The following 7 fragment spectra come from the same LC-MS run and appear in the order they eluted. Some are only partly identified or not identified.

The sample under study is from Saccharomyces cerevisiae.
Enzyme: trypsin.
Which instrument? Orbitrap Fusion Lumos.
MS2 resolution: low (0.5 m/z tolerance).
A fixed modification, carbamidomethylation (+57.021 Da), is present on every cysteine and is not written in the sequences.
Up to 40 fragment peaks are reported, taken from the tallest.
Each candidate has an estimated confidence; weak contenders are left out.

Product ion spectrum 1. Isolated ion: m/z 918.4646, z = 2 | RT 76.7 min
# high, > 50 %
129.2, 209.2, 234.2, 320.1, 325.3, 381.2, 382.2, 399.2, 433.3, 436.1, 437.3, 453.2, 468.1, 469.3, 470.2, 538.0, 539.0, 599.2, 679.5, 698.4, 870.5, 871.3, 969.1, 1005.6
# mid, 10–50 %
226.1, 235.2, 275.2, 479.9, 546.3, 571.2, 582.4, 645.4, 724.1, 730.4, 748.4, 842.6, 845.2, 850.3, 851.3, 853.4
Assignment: NFHAEVST[Phospho]PQVLSAKK (medium, 70%); else NFHAEVS[Phospho]TPQVLSAKK (very low, 30%)
Too few site-determining ions to place the modification firmly.
Annotated peaks for the first candidate: 275.2 -> y_2; 433.3 -> y_4; 546.3 -> y_5; 645.4 -> y_6; 870.5 -> y_8; 399.2 -> b_3; 599.2 -> b_5; 698.4 -> b_6; 453.2 -> b_4-NH3; 234.2 -> a_2

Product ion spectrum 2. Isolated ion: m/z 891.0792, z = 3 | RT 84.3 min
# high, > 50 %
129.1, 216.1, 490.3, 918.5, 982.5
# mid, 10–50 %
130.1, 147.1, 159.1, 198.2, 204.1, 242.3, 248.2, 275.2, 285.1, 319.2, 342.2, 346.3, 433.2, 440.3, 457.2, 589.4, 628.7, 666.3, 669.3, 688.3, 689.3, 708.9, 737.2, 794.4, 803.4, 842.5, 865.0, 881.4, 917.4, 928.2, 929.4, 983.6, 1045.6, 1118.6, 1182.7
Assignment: SKSNANAS[Phospho]WKDDELQNDVVGSAAGK (low, 50%); else SKS[Phospho]NANASWKDDELQNDVVGSAAGK (low, 40%); else S[Phospho]KSNANASWKDDELQNDVVGSAAGK (very low, 10%)
Too few site-determining ions to place the modification firmly.
Annotated peaks for the first candidate: 147.1 -> y_1; 204.1 -> y_2; 275.2 -> y_3; 346.3 -> y_4; 433.2 -> y_5; 490.3 -> y_6; 589.4 -> y_7; 688.3 -> y_8; 803.4 -> y_9; 917.4 -> y_10; 1045.6 -> y_11; 216.1 -> b_2; 842.5 -> b_24+++; 129.1 -> y_1-H2O; 198.2 -> b_2-H2O; 285.1 -> b_3-H2O; 159.1 -> immonium W

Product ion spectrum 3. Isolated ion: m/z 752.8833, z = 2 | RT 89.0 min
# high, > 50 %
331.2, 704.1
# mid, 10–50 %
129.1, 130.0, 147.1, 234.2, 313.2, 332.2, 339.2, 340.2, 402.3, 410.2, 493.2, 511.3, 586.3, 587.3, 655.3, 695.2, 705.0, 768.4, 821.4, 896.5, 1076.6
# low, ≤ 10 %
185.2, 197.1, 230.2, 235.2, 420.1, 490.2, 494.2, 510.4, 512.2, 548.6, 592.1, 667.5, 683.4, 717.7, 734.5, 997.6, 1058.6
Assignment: [Gln->pyro-Glu]-QLNATKIS[Phospho]PSAPSK (fairly high, 95%)
Bond coverage: 8 of 13
Annotated peaks: 147.1 -> y_1; 234.2 -> y_2; 331.2 -> y_3; 402.3 -> y_4; 586.3 -> y_6; 548.6 -> y_10++; 339.2 -> b_3; 410.2 -> b_4; 511.3 -> b_5; 129.1 -> y_1-H2O; 313.2 -> y_3-H2O; 655.3 -> y_7-H3PO4; 768.4 -> y_8-H3PO4; 896.5 -> y_9-H3PO4; 997.6 -> y_10-H3PO4; 592.1 -> y_12-H3PO4++; 493.2 -> b_5-H2O; 734.5 -> b_7-H2O; 821.4 -> b_8-H3PO4; 1076.6 -> b_11-H3PO4; 197.1 -> a_2; 704.1 -> precursor-H3PO4++; 587.3 -> y_6 isotope

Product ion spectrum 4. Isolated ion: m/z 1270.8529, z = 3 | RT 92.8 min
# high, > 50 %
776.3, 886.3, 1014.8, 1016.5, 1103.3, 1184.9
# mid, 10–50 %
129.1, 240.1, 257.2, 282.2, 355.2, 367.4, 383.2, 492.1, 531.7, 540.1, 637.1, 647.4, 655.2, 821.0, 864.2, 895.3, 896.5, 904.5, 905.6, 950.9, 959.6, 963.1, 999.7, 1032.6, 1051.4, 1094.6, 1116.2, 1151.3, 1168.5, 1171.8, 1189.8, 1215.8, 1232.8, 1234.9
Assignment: MS[Phospho]S[Phospho]DEEDFNDIYGDDKPTTTEEVKKEEEQNK (low, 55%); else MSS[Phospho]DEEDFNDIY[Phospho]GDDKPTTTEEVKKEEEQNK (very low, 5%); else MS[Phospho]SDEEDFNDIY[Phospho]GDDKPTTTEEVKKEEEQNK (very low, 5%); else anything else (very low, 35%)
Too few site-determining ions to place the modification firmly.
Annotated peaks for the first candidate: 647.4 -> y_5; 776.3 -> y_6; 904.5 -> y_7; 1032.6 -> y_8; 895.3 -> y_15++; 959.6 -> y_16++; 1103.3 -> y_19++; 1184.9 -> y_20++; 1116.2 -> y_28+++; 1171.8 -> y_29+++; 129.1 -> y_1-H2O; 821.0 -> b_6-H2O; 282.2 -> b_2-NH3 or b_4-H2O++

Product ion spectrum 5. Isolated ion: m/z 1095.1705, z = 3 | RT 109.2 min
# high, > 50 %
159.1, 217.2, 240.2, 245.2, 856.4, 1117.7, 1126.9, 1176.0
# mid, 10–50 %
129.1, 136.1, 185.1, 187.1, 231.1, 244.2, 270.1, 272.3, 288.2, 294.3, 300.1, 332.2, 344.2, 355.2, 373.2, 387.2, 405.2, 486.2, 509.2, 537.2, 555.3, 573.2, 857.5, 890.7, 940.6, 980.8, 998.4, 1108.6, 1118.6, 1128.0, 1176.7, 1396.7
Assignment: SVTESSPFVPSSTPTPVDDRSSS[Phospho]PSYSQFK (low, 50%); else SVTESSPFVPSSTPTPVDDRSS[Phospho]SPSYSQFK (very low, 10%); else SVTESSPFVPSSTPTPVDDRS[Phospho]SSPSYSQFK (very low, 10%); else SVTESSPFVPSSTPT[Phospho]PVDDRSSSPSYSQFK (very low, 10%); else anything else (very low, 20%)
Too few site-determining ions to place the modification firmly.
Annotated peaks for the first candidate: 294.3 -> y_2; 509.2 -> y_4; 856.4 -> y_7; 890.7 -> y_15++; 1126.9 -> y_20++; 187.1 -> b_2; 288.2 -> b_3; 129.1 -> y_1-H2O; 405.2 -> y_3-NH3; 940.6 -> y_17-H3PO4++; 270.1 -> b_3-H2O; 486.2 -> b_5-H2O; 573.2 -> b_6-H2O; 159.1 -> a_2; 980.8 -> y_17-H2O++ or y_17-NH3++; 136.1 -> immonium Y; 857.5 -> y_7 isotope

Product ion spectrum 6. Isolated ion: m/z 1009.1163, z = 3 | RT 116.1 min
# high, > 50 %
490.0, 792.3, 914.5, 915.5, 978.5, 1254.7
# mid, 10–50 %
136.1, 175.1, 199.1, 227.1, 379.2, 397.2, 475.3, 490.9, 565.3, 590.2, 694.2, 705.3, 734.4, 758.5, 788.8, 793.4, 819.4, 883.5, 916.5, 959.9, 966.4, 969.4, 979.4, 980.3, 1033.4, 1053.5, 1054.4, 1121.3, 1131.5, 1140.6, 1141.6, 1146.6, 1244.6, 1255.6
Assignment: AAS[Phospho]HSEEPLELPESTINSSFNDDSVNR (low, 50%); else AASHS[Phospho]EEPLELPESTINSSFNDDSVNR (low, 50%)
Too few site-determining ions to place the modification firmly.
Annotated peaks for the first candidate: 175.1 -> y_1; 475.3 -> y_4; 590.2 -> y_5; 705.3 -> y_6; 819.4 -> y_7; 966.4 -> y_8; 1053.5 -> y_9; 1140.6 -> y_10; 1254.7 -> y_11; 792.3 -> b_7; 1131.5 -> b_10; 1244.6 -> b_11; 565.3 -> b_6-H3PO4; 694.2 -> b_7-H3PO4; 1033.4 -> b_10-H3PO4; 1146.6 -> b_11-H3PO4; 793.4 -> b_7 isotope; 1054.4 -> y_9 isotope; 1141.6 -> y_10 isotope; 1255.6 -> y_11 isotope

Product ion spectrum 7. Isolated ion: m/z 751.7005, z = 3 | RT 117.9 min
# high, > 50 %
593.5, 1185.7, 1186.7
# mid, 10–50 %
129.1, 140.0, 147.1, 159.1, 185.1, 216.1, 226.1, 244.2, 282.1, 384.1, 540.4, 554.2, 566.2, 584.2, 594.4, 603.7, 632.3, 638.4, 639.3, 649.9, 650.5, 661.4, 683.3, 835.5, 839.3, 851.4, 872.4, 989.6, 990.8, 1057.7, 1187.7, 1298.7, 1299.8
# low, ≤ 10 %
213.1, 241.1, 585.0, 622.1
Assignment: SSS[Phospho]PDSNTVIPVEELRDISK (medium, 65%); else SS[Phospho]SPDSNTVIPVEELRDISK (very low, 10%); else S[Phospho]SSPDSNTVIPVEELRDISK (very low, 5%); else SSSPDS[Phospho]NTVIPVEELRDISK (very low, 5%)
Too few site-determining ions to place the modification firmly.
Annotated peaks for the first candidate: 147.1 -> y_1; 989.6 -> y_8; 1185.7 -> y_10; 593.5 -> y_10++; 1298.7 -> y_11; 649.9 -> y_11++; 638.4 -> y_17+++; 554.2 -> b_5; 129.1 -> y_1-H2O; 216.1 -> y_2-H2O; 244.2 -> b_3-H3PO4; 839.3 -> b_8-NH3; 584.2 -> b_12-H3PO4++ or y_10-H2O++; 1186.7 -> y_10 isotope; 1299.8 -> y_11 isotope